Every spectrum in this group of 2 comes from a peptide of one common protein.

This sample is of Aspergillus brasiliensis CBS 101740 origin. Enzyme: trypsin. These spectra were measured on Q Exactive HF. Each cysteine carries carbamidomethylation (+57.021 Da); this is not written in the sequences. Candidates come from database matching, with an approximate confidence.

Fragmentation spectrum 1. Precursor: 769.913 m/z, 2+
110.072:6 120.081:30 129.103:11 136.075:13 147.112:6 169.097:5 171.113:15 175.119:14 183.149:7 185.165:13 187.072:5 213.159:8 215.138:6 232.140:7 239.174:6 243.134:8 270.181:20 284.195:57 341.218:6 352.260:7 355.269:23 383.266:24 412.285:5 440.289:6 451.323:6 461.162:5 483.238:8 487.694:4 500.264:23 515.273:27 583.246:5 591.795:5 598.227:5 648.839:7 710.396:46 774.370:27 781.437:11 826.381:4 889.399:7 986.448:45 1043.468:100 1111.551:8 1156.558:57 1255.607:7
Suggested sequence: LGLVIGPDQMPWGR
Match confidence: near certain
Peak identities:
175.12: y(1)
232.14: y(2)
515.27: y(4)
774.37: y(6)
889.40: y(7)
986.45: y(8)
1043.47: y(9)
1156.56: y(10)
1255.61: y(11)
171.11: b(2)
284.20: b(3)
383.27: b(4)
355.27: a(4)
185.17: int(LV-CO)
213.16: int(LV)
270.18: int(GLV)

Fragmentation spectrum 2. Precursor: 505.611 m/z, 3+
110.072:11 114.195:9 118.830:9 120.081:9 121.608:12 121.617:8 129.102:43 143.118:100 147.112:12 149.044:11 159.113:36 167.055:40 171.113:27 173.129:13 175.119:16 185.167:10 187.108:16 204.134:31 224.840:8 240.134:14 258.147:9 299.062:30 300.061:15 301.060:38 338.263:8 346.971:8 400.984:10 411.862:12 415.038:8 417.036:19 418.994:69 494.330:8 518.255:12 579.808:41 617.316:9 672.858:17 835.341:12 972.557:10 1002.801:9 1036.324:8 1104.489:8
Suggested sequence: GLSVGEGGKIVNAEGK
Match confidence: near certain
Peak identities:
147.11: y(1)
204.13: y(2)
518.26: y(5)
579.81: y(12)²⁺
672.86: y(14)²⁺
171.11: b(2)
258.15: b(3)
129.10: y(1)-H2O
187.11: y(2)-NH3
240.13: b(3)-H2O
143.12: a(2)

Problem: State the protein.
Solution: DUF6987 domain-containing protein (ASPBRDRAFT_130294, A0A1L9UDQ2).

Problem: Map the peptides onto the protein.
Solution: GLSVGEGGKIVNAEGK (243-258), LGLVIGPDQMPWGR (474-487).

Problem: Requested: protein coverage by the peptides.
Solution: Residues covered: 30; residues in the protein: 1026; coverage: 3%.